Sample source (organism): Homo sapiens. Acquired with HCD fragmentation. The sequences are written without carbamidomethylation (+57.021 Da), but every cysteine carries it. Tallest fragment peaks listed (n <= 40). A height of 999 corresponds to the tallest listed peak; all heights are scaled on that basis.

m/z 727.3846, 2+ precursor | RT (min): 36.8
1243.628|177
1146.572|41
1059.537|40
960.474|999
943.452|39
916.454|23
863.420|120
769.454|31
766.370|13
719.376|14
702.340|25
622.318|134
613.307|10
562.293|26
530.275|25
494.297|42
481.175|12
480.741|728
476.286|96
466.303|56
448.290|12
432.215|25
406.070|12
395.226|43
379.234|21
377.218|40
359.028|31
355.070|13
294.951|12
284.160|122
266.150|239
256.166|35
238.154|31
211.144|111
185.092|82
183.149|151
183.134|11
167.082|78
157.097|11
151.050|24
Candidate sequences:
1. PLPSVPPTTTNSSR: strong
Explained intensity: 91% | Bond coverage: 6 of 13 | Source protein: Mucin-20 (MUC20, Q8N307) | Species: Homo sapiens
Identified fragments: 766.37 [y7], 863.42 [y8 +P], 432.22 [y8^2+], 960.47 [y9 +P], 480.74 [y9^2+], 1059.54 [y10 +V], 530.28 [y10^2+], 1146.57 [y11 +S], 1243.63 [y12 +P], 622.32 [y12^2+], 211.14 [b2 +PL], 395.23 [b4 +PS], 494.30 [b5 +V], 943.45 [y9-NH3], 613.31 [y12-H2O^2+], 377.22 [b4-H2O], 476.29 [b5-H2O], 183.15 [a2], 466.30 [a5], 157.10 [internal PS-CO], 167.08 [internal PS-H2O], 185.09 [internal PS], 266.15 [internal PSV-H2O], 284.16 [internal PSV]